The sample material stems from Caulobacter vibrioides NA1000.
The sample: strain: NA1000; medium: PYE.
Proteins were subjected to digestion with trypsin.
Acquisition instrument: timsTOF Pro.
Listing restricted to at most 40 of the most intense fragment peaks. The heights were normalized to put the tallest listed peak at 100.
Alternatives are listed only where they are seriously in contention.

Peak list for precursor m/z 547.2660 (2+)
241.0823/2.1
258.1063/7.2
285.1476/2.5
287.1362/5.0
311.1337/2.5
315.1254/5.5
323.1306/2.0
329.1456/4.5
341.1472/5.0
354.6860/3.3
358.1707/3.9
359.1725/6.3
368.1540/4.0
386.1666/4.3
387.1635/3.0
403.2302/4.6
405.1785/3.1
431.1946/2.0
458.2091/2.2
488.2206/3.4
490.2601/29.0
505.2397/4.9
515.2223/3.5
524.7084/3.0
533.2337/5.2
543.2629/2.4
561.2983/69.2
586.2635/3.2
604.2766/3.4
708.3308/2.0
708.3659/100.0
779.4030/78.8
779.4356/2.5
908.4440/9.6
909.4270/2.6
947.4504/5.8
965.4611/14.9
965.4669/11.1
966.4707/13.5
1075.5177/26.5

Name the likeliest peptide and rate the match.
* GAGEAFASVER (0.99)

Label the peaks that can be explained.
internal-AGE 258.1063; y2-NH3 287.1362; b4 315.1254; internal-AGEA 329.1456; y6(2+) 354.6860; a5 358.1707; b5-H2O 368.1540; b5 386.1666; y3 403.2302; internal-GEAF 405.1785; y4 490.2601; a6 505.2397; b6-H2O 515.2223; b6 533.2337; y5 561.2983; b7-H2O 586.2635; b7 604.2766; y6 708.3659; y7 779.4030; y8 908.4440; y9-H2O 947.4504; y9 965.4669; y9 iso1 966.4707

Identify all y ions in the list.
y3, y4, y5, y6, y7, y8 and y9.

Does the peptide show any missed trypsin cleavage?
None.

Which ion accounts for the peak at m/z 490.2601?
m/z 490.2601 represents y4, namely the last 4 residues (SVER), charge 1+.